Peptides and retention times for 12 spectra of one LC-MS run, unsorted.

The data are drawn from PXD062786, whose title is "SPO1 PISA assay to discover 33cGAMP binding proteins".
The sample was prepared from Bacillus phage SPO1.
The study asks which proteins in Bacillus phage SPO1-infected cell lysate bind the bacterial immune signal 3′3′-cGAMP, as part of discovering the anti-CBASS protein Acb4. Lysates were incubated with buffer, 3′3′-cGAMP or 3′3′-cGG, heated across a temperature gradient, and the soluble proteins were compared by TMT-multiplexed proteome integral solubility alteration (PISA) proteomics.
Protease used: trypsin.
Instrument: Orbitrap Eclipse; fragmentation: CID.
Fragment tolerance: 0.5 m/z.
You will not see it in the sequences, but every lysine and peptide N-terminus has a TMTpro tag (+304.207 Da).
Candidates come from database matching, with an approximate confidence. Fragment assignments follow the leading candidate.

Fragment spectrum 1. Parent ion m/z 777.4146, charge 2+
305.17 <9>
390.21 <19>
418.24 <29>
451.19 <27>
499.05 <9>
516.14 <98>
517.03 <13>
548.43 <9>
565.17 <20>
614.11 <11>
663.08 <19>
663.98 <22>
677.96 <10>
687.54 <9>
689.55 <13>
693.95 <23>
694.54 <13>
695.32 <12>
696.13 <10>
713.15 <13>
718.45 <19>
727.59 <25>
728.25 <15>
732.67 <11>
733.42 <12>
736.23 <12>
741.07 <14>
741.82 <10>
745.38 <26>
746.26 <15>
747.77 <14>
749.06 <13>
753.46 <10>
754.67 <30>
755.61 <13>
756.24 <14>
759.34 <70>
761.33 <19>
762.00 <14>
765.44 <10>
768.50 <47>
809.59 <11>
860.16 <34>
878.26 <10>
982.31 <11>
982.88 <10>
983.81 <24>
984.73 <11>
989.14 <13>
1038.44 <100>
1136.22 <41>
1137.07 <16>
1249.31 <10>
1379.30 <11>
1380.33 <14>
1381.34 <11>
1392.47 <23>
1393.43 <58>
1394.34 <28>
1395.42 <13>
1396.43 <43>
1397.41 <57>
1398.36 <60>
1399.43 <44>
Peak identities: y4+ at 516.14, y6+ at 759.34, y7+ at 860.16, y8+ at 989.14, y9+ at 1136.22, b1+ at 418.24, b2+ at 565.17, b6+ at 1038.44, y4-NH3+ at 499.05, y5-NH3+ at 614.11, a1+ at 390.21, precursor-H2O++ at 768.50, y4+ M+1 at 517.03, y9+ M+1 at 1137.07
Matches:
  LFETQDNLNR - 99%
Recorded at 95.2 min

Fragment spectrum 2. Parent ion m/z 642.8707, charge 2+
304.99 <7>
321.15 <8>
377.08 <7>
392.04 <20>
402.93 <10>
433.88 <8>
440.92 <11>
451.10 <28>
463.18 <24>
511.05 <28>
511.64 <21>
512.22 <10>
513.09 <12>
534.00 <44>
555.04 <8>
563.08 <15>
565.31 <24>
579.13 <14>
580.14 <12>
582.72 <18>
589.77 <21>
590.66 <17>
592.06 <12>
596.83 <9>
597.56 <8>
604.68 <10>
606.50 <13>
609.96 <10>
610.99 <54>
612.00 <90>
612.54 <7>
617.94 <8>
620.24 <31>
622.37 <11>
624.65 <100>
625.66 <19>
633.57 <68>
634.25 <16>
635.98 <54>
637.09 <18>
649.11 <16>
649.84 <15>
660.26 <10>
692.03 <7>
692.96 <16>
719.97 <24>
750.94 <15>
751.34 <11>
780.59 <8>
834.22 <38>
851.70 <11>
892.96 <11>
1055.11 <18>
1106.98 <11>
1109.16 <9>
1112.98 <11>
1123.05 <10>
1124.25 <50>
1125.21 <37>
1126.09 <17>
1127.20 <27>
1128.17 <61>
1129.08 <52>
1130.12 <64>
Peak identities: y1+ at 451.10, y2+ at 565.31, y3+ at 635.98, y4+ at 751.34, b1+ at 392.04, b2+ at 463.18, b3+ at 534.00, b4+ at 649.11, b6+ at 834.22, a5+ at 692.03, precursor-H2O++ at 633.57, y3+ M+1 at 637.09
Matches:
  SAADANK - 99%
Recorded at 20.0 min

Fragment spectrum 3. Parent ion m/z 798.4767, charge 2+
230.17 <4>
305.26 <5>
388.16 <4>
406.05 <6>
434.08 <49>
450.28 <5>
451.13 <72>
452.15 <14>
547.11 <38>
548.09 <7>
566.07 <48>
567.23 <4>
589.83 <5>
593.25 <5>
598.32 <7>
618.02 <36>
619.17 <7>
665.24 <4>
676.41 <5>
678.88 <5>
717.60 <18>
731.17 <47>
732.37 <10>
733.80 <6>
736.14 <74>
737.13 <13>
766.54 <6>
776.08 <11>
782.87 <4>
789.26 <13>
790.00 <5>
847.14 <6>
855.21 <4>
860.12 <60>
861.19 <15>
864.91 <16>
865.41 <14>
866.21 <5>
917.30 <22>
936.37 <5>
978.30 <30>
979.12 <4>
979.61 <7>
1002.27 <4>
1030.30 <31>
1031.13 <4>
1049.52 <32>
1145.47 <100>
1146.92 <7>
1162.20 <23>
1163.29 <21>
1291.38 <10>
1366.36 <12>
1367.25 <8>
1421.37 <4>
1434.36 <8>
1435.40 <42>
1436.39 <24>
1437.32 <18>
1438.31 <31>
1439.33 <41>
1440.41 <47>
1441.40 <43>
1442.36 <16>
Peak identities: y1+ at 451.13, y2+ at 566.07, y4+ at 736.14, y5+ at 865.41, y6+ at 978.30, y7+ at 1049.52, b1+ at 434.08, b2+ at 547.11, b3+ at 618.02, b4+ at 731.17, b5+ at 860.12, b6+ at 917.30, b7+ at 1030.30, b8+ at 1145.47, y5-H2O+ at 847.14, a1+ at 406.05, a7+ at 1002.27, precursor-H2O++ at 789.26, y1+ M+1 at 452.15, y2+ M+1 at 567.23, b3+ M+1 at 619.17, y4+ M+1 at 737.13, b5+ M+1 at 861.19, y6+ M+1 at 979.12, b7+ M+1 at 1031.13
Matches:
  EIALEGIDK - 99%
Recorded at 124.9 min

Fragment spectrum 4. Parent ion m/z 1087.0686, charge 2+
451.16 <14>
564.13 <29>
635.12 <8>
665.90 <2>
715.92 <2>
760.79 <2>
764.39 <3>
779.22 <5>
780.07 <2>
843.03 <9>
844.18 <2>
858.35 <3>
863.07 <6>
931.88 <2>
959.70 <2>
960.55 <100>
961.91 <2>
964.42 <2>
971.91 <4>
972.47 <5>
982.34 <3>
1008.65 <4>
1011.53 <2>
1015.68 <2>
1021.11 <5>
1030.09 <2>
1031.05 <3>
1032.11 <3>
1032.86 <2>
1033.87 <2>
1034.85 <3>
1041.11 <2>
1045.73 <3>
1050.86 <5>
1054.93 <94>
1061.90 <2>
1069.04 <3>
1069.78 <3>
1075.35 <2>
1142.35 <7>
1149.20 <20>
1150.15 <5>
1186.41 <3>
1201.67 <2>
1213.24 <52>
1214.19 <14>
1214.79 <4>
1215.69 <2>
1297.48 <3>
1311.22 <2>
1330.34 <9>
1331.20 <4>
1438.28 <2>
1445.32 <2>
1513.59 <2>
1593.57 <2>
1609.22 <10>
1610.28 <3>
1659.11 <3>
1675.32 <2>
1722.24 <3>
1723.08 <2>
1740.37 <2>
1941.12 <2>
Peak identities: y1+ at 451.16, y2+ at 564.13, y6+ at 960.55, y9+ at 1201.67, y10+ at 1330.34, y10++ at 665.90, b4+ at 843.03, b7+ at 1142.35, b8+ at 1213.24, b4+ M+1 at 844.18, b8+ M+1 at 1214.19, y10+ M+1 at 1331.20
Matches:
  EM[Oxidation]FDELGAPPSDIK - 99%
Recorded at 129.3 min

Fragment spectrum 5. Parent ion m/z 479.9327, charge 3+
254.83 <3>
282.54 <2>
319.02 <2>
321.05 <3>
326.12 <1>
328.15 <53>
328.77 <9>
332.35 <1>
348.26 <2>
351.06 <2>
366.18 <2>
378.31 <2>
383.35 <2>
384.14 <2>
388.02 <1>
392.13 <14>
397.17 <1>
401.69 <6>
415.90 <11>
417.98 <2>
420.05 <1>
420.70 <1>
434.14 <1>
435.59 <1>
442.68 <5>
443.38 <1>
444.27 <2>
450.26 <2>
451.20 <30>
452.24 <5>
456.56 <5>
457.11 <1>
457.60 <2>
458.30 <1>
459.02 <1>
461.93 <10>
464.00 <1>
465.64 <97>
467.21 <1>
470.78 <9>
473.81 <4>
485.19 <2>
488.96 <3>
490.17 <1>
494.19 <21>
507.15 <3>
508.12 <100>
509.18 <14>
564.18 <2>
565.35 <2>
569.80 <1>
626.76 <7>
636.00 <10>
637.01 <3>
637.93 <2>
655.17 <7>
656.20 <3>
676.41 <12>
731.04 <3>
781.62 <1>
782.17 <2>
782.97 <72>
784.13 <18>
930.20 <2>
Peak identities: y1+ at 451.20, y2+ at 508.12, y3+ at 655.17, y3++ at 328.15, y4++ at 401.69, b3+ at 636.00, b4+ at 782.97, b4++ at 392.13, b5+ at 930.20, b5++ at 465.64, b5-H2O++ at 456.56, b6-H2O++ at 485.19, precursor-H2O+++ at 473.81, y1+ M+1 at 452.24, y2+ M+1 at 509.18, b3+ M+1 at 637.01, y3+ M+1 at 656.20, b4+ M+1 at 784.13
Matches:
  ESDFFGK - 99%
Recorded at 106.6 min

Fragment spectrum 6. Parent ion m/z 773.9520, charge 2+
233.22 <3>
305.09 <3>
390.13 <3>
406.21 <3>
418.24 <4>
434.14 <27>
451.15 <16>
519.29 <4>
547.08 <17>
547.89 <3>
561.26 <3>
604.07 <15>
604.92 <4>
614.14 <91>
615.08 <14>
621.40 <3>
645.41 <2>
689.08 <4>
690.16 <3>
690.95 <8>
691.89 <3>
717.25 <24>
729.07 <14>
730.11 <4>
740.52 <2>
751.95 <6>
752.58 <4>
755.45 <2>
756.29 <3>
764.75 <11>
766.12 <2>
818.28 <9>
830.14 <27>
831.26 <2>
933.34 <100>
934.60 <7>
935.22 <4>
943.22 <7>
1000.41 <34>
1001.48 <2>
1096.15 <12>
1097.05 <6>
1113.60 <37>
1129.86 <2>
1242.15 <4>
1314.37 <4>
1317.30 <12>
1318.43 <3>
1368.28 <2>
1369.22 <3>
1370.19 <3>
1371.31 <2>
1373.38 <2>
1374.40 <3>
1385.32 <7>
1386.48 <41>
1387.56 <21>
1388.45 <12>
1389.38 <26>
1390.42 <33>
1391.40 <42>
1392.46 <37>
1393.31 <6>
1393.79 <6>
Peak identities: y1+ at 451.15, y2+ at 614.14, y3+ at 729.07, y4+ at 830.14, y5+ at 943.22, y6+ at 1000.41, y7+ at 1113.60, b1+ at 434.14, b2+ at 547.08, b3+ at 604.07, b4+ at 717.25, b5+ at 818.28, b6+ at 933.34, b7+ at 1096.15, a1+ at 406.21, a2+ at 519.29, precursor-H2O++ at 764.75, b2+ M+1 at 547.89, b3+ M+1 at 604.92, y2+ M+1 at 615.08, y3+ M+1 at 730.11, y4+ M+1 at 831.26, y6+ M+1 at 1001.48, b7+ M+1 at 1097.05
Matches:
  ELGLTDYK - 99%
Recorded at 110.3 min

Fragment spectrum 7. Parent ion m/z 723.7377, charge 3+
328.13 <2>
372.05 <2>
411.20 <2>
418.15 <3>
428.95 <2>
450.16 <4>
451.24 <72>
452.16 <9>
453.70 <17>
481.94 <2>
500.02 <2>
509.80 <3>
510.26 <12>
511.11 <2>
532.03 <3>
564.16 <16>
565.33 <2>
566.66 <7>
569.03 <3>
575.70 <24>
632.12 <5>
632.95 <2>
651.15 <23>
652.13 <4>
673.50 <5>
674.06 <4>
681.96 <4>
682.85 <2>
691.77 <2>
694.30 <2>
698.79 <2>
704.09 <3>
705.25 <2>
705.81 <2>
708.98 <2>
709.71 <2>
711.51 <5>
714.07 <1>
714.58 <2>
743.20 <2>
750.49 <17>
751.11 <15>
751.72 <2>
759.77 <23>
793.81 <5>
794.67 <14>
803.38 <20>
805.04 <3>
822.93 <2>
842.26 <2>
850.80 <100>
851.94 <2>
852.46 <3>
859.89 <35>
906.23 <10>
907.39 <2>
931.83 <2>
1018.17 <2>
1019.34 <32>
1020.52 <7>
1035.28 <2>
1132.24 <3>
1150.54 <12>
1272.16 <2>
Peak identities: y1+ at 451.24, y2+ at 564.16, y3+ at 651.15, y8+ at 1150.54, y8++ at 575.70, y9++ at 632.12, b1+ at 418.15, b2+ at 532.03, b4+ at 743.20, b5+ at 906.23, b5++ at 453.70, b6+ at 1019.34, b6++ at 510.26, b11++ at 759.77, b12++ at 803.38, b13++ at 859.89, y8-H2O++ at 566.66, b13-H2O++ at 850.80, b11-H2O++ or b11-NH3++ at 751.11, b12-H2O++ or b12-NH3++ at 794.67, y1+ M+1 at 452.16, y2+ M+1 at 565.33, y3+ M+1 at 652.13, b5+ M+1 at 907.39, b6+ M+1 at 1020.52
Matches:
  INPNYLPDDTASIK - 99%
Recorded at 136.6 min

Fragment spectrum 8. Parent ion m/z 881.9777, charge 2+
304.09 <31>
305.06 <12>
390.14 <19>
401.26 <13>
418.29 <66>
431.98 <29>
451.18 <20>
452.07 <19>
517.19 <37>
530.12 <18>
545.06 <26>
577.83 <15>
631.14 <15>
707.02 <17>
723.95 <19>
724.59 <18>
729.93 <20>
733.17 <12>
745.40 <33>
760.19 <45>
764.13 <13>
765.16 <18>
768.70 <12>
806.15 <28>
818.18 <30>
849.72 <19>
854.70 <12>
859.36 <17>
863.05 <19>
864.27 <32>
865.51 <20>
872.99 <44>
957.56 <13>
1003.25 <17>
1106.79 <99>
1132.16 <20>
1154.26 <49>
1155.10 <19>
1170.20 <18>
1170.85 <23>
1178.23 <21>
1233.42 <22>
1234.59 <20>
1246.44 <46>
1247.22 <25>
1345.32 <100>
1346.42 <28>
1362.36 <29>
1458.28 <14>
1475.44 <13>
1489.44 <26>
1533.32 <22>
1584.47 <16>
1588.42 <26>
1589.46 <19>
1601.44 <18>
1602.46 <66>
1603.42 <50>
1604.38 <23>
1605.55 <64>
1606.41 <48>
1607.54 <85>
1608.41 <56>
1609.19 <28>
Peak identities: y3+ at 401.26, y4+ at 530.12, y8+ at 1003.25, y9+ at 1132.16, y10+ at 1246.44, y11+ at 1345.32, b1+ at 418.29, b2+ at 517.19, b3+ at 631.14, b4+ at 760.19, b8+ at 1233.42, b9+ at 1362.36, b10+ at 1475.44, b11+ at 1588.42, a1+ at 390.14, precursor-H2O++ at 872.99, b8+ M+1 at 1234.59, y11+ M+1 at 1346.42, b11+ M+1 at 1589.46
Matches:
  IVNEETNEELIR - 99%
Recorded at 100.6 min

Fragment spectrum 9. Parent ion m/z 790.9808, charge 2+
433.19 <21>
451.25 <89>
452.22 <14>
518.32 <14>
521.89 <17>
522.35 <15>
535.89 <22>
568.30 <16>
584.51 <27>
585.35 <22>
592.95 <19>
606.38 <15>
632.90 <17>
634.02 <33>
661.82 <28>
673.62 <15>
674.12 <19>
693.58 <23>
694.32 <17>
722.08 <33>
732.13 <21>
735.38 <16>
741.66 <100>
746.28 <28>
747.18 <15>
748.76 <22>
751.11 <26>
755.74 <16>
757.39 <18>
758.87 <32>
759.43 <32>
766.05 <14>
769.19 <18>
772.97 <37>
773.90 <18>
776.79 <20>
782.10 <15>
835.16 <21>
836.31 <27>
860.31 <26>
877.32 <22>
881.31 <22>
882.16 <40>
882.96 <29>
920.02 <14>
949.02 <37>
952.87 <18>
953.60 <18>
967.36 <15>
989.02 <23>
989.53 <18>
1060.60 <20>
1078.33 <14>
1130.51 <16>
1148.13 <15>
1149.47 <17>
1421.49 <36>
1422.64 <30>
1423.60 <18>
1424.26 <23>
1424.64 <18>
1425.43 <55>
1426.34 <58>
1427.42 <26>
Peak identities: y1+ at 451.25, y2+ at 522.35, y4+ at 722.08, b1+ at 433.19, b4+ at 746.28, b8+ at 1130.51, y7-NH3+ at 1060.60, precursor-H2O++ at 782.10, y1+ M+1 at 452.22, b4+ M+1 at 747.18
Matches:
  QAEILEAAK - 98%
Recorded at 101.6 min

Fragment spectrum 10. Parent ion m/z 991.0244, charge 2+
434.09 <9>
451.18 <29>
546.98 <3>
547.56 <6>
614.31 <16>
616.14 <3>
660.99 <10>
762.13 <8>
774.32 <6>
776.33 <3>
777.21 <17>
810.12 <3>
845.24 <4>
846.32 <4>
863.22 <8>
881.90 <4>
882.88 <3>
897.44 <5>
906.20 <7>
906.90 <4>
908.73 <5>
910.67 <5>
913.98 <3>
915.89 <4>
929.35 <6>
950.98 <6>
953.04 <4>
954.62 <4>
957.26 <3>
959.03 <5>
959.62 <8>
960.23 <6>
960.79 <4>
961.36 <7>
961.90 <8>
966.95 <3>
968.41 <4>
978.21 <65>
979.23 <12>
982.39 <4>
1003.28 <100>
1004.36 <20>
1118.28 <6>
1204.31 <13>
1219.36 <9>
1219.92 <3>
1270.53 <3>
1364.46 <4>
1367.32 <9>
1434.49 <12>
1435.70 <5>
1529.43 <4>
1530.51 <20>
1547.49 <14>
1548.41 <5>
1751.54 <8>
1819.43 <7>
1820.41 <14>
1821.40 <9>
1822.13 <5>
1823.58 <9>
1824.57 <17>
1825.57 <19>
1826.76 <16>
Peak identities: y1+ at 451.18, y2+ at 614.31, y3+ at 777.21, y4+ at 906.20, y5+ at 1003.28, y6+ at 1118.28, y7+ at 1219.36, y9+ at 1434.49, y10+ at 1547.49, y10++ at 774.32, b1+ at 434.09, b2+ at 546.98, b4+ at 762.13, b5+ at 863.22, b6+ at 978.21, b8+ at 1204.31, b9+ at 1367.32, b10+ at 1530.51, y10-H2O+ at 1529.43, b5-H2O+ at 845.24, b5-NH3+ at 846.32, b6-H2O+ at 960.23, b6-NH3+ at 961.36, b3+ or y8++ at 660.99, b6+ M+1 at 979.23, y5+ M+1 at 1004.36, y10+ M+1 at 1548.41
Matches:
  EINTTDPEYYK - 99%
Recorded at 95.0 min

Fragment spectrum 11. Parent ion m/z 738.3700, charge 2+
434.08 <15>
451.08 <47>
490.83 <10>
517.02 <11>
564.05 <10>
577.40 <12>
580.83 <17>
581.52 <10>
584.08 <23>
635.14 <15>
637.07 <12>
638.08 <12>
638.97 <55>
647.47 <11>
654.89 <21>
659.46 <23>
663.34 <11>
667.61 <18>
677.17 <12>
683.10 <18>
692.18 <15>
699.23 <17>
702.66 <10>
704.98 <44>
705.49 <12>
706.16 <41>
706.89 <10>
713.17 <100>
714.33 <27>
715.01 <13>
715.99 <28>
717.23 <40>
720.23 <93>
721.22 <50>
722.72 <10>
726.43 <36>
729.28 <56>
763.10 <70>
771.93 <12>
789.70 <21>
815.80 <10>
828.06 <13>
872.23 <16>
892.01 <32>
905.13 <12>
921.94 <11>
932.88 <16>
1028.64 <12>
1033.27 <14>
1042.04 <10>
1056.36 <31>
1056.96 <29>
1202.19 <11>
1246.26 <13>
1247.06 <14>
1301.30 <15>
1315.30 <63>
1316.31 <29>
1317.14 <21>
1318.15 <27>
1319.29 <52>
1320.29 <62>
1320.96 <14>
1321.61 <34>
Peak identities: y4+ at 584.08, y5+ at 713.17, y6+ at 828.06, y8+ at 1056.36, b4+ at 763.10, b5+ at 892.01, b7+ at 1202.19, b8+ at 1301.30, precursor-H2O++ at 729.28, y5+ M+1 at 714.33
Matches:
  DEVDEYFVR - 95%
Recorded at 101.6 min

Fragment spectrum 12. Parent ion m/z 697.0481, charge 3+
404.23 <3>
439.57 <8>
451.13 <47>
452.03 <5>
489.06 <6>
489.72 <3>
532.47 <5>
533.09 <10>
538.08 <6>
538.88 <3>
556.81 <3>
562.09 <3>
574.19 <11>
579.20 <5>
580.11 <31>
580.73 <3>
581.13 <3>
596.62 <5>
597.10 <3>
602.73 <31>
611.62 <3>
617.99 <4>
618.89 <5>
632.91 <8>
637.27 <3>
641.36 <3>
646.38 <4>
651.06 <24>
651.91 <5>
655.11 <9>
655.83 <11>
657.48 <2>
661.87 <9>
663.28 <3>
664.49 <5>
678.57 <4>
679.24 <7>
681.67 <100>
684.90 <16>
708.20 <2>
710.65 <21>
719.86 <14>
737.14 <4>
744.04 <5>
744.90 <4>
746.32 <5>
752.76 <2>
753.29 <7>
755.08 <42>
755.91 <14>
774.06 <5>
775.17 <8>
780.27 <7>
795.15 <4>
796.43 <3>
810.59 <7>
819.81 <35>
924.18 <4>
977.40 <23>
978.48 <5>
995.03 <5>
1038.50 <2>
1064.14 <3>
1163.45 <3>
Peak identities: y1+ at 451.13, y2+ at 580.11, y3+ at 651.06, y4+ at 780.27, y8++ at 556.81, b6+ at 977.40, b7++ at 533.09, b10++ at 655.83, b11++ at 719.86, b12++ at 755.08, b13++ at 819.81, y10-H2O++ at 632.91, b8-H2O++ at 574.19, b9-H2O++ at 602.73, b11-H2O++ at 710.65, y1+ M+1 at 452.03, y3+ M+1 at 651.91, b6+ M+1 at 978.48
Matches:
  ELM[Oxidation]LAVSTGSEAEK - 99%
Recorded at 116.5 min